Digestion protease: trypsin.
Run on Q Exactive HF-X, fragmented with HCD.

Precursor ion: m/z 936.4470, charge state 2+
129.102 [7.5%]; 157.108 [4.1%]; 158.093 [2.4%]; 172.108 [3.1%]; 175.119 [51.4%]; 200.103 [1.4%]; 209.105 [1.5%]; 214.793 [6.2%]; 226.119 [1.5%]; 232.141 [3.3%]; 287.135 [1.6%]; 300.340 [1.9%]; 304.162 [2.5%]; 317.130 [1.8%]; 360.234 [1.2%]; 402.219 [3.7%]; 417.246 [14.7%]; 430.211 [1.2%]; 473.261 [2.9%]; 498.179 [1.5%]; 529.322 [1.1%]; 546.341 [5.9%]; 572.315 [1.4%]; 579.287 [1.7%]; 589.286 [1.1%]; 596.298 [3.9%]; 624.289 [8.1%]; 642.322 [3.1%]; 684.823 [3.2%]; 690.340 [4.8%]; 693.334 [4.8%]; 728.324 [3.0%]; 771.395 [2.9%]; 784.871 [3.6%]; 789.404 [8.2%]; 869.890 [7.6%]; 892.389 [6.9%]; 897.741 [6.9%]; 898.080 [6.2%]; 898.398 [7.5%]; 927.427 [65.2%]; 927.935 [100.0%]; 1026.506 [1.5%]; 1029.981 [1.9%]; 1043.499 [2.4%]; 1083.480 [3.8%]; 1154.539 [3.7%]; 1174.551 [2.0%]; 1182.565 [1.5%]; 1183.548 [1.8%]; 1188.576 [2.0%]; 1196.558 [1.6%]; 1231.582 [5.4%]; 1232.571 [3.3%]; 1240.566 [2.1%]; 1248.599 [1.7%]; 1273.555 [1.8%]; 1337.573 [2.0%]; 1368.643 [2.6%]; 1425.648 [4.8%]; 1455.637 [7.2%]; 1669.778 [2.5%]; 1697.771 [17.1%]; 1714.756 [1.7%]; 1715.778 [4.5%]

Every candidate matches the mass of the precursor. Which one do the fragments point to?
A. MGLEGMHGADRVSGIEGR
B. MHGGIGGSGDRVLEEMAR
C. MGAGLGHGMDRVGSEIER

C, i.e. MGAGLGHGMDRVGSEIER.

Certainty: 99%
Fragment ions: 157.108 -> y1-H2O; 158.093 -> y1-NH3; 175.119 -> y1; 287.135 -> y2-NH3; 304.162 -> y2; 317.130 -> b4; 402.219 -> a5; 417.246 -> y3; 430.211 -> b5; 596.298 -> y10++; 624.289 -> b7; 684.823 -> y12-NH3++; 690.340 -> y6; 693.334 -> y12++; 728.324 -> b15++; 771.395 -> y7-H2O; 784.871 -> b16++; 789.404 -> y7; 927.427 -> parent-H2O++; 927.935 -> parent-NH3++; 1043.499 -> y9-NH3; 1083.480 -> b11; 1174.551 -> y10-NH3; 1182.565 -> b12; 1231.582 -> y11-NH3; 1248.599 -> y11; 1368.643 -> y12-NH3; 1425.648 -> y13-NH3; 1455.637 -> b15; 1669.778 -> a17; 1697.771 -> b17